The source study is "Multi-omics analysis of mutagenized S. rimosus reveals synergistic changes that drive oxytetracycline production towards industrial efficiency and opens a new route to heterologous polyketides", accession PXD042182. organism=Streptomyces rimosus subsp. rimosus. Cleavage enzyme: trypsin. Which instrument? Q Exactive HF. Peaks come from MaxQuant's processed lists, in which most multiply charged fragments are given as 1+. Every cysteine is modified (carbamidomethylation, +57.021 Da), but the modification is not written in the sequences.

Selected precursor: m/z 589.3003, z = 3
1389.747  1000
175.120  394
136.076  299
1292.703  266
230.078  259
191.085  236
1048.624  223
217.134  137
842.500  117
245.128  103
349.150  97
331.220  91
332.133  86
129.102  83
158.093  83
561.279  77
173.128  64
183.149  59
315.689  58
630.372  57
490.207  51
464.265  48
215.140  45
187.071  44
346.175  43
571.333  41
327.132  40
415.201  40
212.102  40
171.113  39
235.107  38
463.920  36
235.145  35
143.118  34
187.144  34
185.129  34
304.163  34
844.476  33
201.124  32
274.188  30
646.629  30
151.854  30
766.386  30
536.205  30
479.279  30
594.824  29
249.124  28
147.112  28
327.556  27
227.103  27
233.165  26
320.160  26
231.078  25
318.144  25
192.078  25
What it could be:
1) GGDFPFTSLVDLADRR: 99%
Elemental formula: C78H120N22O25
Precursor error: -0.2 ppm
Share of listed intensity explained: 55%
From protein: Probable allantoicase (alc, A0ABY3Z750)
Organism: Streptomyces rimosus
Assignments: y1-NH3 (158.093) | int(SL-CO) (173.128) | y1 (175.120) | int(LA) (185.129) | int(AD) (187.071) | int(SL) (201.124) | int(FP-CO) (217.134) | b3 (230.078) | int(FP) (245.128) | int(FT) (249.124) | y5^2+ (315.689) | y2 (331.220) | int(PFT) (346.175) | y8^2+ (479.279) | y5 (630.372) | y7 (844.476) | y11 (1292.703) | y12 (1389.747)